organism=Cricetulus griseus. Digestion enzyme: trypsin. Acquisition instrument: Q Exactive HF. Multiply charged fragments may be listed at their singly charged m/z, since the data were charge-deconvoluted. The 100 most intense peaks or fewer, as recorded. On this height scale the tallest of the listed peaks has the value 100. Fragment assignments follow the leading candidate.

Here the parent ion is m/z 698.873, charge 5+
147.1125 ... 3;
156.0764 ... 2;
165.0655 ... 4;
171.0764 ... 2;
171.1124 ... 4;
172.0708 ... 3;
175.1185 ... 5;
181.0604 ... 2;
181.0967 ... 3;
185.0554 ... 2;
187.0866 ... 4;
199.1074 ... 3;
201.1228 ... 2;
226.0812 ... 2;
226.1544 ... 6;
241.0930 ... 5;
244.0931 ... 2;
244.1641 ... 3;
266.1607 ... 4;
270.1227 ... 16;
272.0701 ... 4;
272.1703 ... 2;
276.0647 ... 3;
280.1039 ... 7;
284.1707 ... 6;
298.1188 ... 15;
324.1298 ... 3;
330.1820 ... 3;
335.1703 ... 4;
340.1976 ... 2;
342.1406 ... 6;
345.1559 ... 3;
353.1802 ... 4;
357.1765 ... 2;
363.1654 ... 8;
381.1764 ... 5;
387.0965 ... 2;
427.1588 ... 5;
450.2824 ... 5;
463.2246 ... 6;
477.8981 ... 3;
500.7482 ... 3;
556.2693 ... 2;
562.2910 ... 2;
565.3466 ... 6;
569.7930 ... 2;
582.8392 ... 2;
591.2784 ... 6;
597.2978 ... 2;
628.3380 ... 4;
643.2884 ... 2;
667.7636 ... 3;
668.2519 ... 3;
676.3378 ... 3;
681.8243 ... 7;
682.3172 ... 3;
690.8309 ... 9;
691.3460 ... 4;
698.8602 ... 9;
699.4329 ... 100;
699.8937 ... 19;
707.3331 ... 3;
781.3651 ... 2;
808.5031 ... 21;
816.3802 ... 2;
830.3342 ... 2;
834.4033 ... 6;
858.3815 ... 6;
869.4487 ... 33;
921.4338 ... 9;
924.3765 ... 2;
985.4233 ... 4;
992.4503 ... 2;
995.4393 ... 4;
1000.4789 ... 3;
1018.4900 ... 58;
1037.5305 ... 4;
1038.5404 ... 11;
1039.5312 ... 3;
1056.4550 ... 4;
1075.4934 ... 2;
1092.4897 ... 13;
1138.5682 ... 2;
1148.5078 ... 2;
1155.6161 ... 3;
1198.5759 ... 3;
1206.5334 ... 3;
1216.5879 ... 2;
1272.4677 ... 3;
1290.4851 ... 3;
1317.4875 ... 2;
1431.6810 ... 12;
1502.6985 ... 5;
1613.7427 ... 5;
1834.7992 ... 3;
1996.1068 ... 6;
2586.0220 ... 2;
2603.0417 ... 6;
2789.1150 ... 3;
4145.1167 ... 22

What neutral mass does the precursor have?
Neutral mass = 5 × (m/z − 1.00728) = 3489.329 Da.

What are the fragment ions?
147.1125 is y1 +K | 284.1707 is y2 +H | 597.2978 is y5 +SPE | 858.3815 is y7 +C(cam)T | 995.4393 is y8 +H | 1092.4897 is y9 +P | 1206.5334 is y10 +N | 1431.6810 is y12 +PK | 477.8981 is y12³⁺ | 1502.6985 is y13 +A | 816.3802 is y14²⁺ +E | 830.3342 is y21³⁺ | 2603.0417 is y22 +N | 2789.1150 is y24 +GE | 298.1188 is b2 +(pyro)-QW | 427.1588 is b3 +E | 266.1607 is y2-H2O | 707.3331 is y12-H2O²⁺ | 1613.7427 is y14-H2O | 2586.0220 is y22-NH3 | 280.1039 is b2-H2O | 270.1227 is a2 | 340.1976 is int PKN

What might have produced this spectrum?
(pyro)-QWEC(cam)DGENDC(cam)HDQSDEAPKNPHC(cam)TSPEHK 0.99

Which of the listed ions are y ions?
y1, y2, y5, y7, y8, y9, y10, y12, y13, y14, y21, y22 and y24.

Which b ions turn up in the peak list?
b2 and b3.

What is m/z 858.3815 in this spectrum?
The peak at m/z 858.3815 is the ion y7, which here means the last 7 residues (CTSPEHK), charge 1+.

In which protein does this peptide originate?
Prolow-density lipoprotein receptor-related protein 1 (Lrp1, A0A8C2LX46), residues 2875 to 2903 (shared; other genes: 2).